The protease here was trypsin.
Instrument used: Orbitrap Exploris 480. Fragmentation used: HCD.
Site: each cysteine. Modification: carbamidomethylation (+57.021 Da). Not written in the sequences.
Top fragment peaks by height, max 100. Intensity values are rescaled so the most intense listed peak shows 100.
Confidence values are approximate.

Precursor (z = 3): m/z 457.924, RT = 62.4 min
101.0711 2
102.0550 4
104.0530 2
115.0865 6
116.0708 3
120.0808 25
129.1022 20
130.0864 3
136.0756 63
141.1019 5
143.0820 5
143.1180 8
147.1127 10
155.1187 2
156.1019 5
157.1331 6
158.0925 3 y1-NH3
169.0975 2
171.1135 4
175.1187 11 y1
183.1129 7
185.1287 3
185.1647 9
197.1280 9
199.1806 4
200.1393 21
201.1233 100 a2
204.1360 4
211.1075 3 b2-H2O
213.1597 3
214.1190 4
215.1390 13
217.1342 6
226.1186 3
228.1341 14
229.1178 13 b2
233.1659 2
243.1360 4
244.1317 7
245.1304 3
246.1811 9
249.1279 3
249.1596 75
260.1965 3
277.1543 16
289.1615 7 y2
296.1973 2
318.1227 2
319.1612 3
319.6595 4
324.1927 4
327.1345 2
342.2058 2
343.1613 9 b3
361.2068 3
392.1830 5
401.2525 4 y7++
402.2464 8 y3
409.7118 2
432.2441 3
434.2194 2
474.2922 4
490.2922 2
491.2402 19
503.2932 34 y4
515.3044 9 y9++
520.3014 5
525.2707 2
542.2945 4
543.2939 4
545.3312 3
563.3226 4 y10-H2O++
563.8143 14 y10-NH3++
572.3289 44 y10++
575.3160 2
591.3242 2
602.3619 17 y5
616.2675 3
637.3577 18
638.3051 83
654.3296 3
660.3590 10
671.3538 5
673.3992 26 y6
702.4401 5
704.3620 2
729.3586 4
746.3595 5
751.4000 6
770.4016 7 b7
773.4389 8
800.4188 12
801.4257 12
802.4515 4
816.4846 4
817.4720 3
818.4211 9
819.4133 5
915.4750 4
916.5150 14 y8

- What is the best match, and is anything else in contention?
  1. DINLDKAVTLNR 0.99
Likely co-fragmented peptide: AAIDLIDGK, charge 2, m/z 458.26; its peaks: 143.0820 = b2, 147.1127 = y1, 204.1360 = y2, 319.1612 = y3, 432.2441 = y4, 545.3312 = y5, 660.3590 = y6, 773.4389 = y7